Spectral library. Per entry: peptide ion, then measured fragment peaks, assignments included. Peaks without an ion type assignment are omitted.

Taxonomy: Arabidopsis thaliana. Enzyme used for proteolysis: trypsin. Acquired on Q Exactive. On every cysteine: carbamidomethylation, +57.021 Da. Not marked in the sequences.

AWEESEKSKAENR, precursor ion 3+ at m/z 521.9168
159.0911 8 [immonium W]
175.1195 8 [y1]
230.1297 32 [a2]
258.1241 31 [b2]
289.1616 11 [y2]
489.2423 15 [y4]
524.7745 16 [y9++]
580.2899 10 [y10-H2O++]
589.2932 16 [y10++]
644.8093 32 [y11-H2O++]
653.8159 100 [y11++]
704.3694 25 [y6]
746.8555 17 [y12++]
Confidence: confident, 99%

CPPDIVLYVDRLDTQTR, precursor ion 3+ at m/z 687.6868
175.1188 4 [y1]
213.0874 13 [PD internal]
230.0954 16 [a2]
240.0796 5 [b2-H2O]
326.1713 6 [PDI internal]
425.2404 5 [PDIV internal]
445.2445 13 [y7++]
505.2738 20 [y4]
601.9935 8 [y15+++]
633.8289 13 [y10++]
634.3401 34 [y16+++]
681.6836 8 [precursor-H2O+++]
690.3643 18 [y11++]
739.9041 28 [y12++]
796.4433 32 [y13++]
853.9554 31 [y14++]
889.4841 4 [y7]
893.9736 4 [y15-NH3++]
902.4839 100 [y15++]
Confidence: confident, 99%

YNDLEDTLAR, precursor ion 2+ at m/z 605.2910
86.0967 14 [immonium L/I]
136.0755 100 [immonium Y]
175.1189 10 [y1]
202.0826 2 [ND-CO internal]
230.0775 6 [ND internal]
246.1562 5 [y2]
250.1186 6 [a2]
261.0868 11 [b2-NH3]
278.1127 16 [b2]
359.2403 5 [y3]
376.1130 9 [b3-NH3]
393.1397 27 [b3]
460.2878 22 [y4]
489.1978 2 [b4-NH3]
575.3137 28 [y5]
686.3423 5 [y6-H2O]
704.3569 49 [y6]
817.4394 24 [y7]
914.4560 3 [y8-H2O]
932.4655 48 [y8]
1029.4749 4 [y9-NH3]
1046.5095 19 [y9]
Confidence: confident, 99%